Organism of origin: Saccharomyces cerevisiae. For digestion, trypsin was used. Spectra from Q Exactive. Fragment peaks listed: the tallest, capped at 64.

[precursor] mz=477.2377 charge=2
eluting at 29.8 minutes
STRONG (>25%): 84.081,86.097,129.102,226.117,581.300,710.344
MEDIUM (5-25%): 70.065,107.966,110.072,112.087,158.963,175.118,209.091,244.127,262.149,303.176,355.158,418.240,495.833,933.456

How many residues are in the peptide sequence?
8 residues.

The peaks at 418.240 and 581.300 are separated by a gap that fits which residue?
The gap comes to 163.060. The residue that fits is tyrosine (Y), residue mass 163.063.

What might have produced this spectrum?
1. DKEYGVSR, 0.99

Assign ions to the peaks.
175.118,y(1)
262.149,y(2)
418.240,y(4)
581.300,y(5)
710.344,y(6)
244.127,b(2)
226.117,b(2)-H2O
355.158,b(3)-H2O
84.081,immonium K-NH3
112.087,immonium R-NH3

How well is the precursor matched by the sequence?
From the calculated m/z, 477.2380, an error of -0.6 ppm follows.

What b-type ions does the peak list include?
b2.

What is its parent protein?
ATP-dependent RNA helicase DBP9 (DBP9, Q06218), residues 378 to 385.

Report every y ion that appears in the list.
y1, y2, y4, y5 and y6.